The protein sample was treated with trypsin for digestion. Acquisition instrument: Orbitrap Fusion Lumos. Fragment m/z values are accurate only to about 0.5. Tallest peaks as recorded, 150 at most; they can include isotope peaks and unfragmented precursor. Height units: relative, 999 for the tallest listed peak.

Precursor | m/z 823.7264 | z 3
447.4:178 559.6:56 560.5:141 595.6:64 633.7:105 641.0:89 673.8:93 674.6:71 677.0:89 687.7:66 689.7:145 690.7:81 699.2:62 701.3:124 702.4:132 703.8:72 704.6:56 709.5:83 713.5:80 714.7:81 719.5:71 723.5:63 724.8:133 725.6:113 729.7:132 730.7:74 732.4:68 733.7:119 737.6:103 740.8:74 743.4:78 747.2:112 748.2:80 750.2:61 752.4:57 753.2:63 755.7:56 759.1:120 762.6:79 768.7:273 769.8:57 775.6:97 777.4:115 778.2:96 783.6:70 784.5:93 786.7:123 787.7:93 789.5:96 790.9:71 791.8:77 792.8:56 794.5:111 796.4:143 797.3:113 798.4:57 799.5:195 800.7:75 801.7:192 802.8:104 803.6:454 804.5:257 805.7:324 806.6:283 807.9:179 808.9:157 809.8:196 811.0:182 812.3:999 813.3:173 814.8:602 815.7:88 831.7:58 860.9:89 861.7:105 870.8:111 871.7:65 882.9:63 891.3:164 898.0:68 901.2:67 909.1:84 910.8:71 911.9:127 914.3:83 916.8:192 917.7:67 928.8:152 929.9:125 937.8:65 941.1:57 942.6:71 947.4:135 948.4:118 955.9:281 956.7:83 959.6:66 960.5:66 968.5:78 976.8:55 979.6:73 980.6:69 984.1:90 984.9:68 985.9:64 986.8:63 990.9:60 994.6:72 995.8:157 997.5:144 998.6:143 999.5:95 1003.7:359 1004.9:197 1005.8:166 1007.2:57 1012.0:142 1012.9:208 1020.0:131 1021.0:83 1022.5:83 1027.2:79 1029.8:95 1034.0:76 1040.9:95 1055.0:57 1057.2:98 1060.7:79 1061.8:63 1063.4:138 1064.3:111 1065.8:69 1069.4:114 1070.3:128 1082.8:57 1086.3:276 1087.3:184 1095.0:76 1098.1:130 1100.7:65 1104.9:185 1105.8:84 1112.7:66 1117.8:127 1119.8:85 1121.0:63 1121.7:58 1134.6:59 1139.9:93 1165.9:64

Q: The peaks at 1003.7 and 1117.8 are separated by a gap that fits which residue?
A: The difference is 114.1, which corresponds to asparagine (N), residue mass 114.0.

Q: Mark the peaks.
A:
- 447.4: y4
- 560.5: y5 +I
- 803.6: y7 +NE
- 1003.7: y9 +SL
- 1117.8: y10 +N
- 641.0: y11++ +Y
- 805.7: y14++ +VDD
- 713.5: b6
- 959.6: b8 +FV
- 677.0: b11++ +DDY
- 891.3: b15++
- 955.9: b16++ +E
- 1069.4: b18++ +IN
- 1104.9: b19++ +A
- 804.5: y7 M+1

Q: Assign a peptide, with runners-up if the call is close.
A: KPAWETFVDDYNSLNEINASR, 99%

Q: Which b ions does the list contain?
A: b6, b8, b11, b15, b16, b18 and b19.

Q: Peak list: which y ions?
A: y4, y5, y7, y9, y10, y11 and y14.

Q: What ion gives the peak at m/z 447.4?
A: m/z 447.4 corresponds to y4, i.e. the last 4 residues (NASR), charge 1+.

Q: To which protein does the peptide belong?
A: Translocase of chloroplast (SELMODRAFT_160107, D8T1A1), residues 294 to 314; the same sequence is also encoded elsewhere (other genes: 1).